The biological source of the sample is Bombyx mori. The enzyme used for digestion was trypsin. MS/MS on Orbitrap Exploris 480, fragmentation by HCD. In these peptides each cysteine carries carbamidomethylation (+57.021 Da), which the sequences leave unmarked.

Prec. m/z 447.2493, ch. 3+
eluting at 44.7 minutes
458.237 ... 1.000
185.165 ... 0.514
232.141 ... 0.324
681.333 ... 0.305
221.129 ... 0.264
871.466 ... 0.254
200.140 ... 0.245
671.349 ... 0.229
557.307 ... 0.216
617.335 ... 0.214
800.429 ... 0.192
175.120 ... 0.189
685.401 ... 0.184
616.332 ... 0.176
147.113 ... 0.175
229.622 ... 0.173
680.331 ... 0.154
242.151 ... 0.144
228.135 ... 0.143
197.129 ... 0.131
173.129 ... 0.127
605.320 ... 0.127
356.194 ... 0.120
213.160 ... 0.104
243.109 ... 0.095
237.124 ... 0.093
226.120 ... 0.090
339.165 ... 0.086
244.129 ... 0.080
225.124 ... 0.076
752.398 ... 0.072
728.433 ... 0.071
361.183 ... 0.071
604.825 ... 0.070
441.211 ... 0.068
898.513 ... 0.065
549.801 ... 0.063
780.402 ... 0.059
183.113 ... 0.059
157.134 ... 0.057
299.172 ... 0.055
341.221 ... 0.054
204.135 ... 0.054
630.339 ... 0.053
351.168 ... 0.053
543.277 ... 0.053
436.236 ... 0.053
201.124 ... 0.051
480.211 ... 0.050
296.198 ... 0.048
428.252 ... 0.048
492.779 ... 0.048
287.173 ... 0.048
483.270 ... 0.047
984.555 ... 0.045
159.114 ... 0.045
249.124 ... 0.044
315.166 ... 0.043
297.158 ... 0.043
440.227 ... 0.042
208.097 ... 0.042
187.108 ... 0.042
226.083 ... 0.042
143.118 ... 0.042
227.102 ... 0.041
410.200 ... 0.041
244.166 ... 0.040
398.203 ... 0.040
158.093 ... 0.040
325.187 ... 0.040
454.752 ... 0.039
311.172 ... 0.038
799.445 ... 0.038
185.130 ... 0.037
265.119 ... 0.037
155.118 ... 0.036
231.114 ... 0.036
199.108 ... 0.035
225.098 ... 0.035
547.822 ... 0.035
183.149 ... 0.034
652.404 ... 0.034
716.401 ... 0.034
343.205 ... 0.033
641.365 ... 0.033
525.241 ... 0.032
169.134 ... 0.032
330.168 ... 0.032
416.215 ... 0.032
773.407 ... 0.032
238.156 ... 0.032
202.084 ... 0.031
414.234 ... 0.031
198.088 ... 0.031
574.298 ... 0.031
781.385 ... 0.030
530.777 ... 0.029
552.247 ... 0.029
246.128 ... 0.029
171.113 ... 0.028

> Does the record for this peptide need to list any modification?
No, none.

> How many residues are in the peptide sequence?
Number of residues: 12.

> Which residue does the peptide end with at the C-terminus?
R, that is, arginine.

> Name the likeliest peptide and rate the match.
* IQNLADKVPEGR (0.99)

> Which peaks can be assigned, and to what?
y1 = 175.120, y2 = 232.141, y3 = 361.183, y4 = 458.237, y4++ = 229.622, y5 = 557.307, y6 = 685.401, y6++ = 343.205, y7 = 800.429, y8 = 871.466, y8++ = 436.236, y9 = 984.555, y9++ = 492.779, y10++ = 549.801, b2 = 242.151, b3 = 356.194, y1-NH3 = 158.093, y4-H2O = 440.227, y4-NH3 = 441.211, y11-H2O++ = 604.825, y11-NH3++ = 605.320, b2-NH3 = 225.124, b3-NH3 = 339.165, int NLA = 299.172, int ADK = 315.166, int ADKV = 414.234, int LADK = 428.252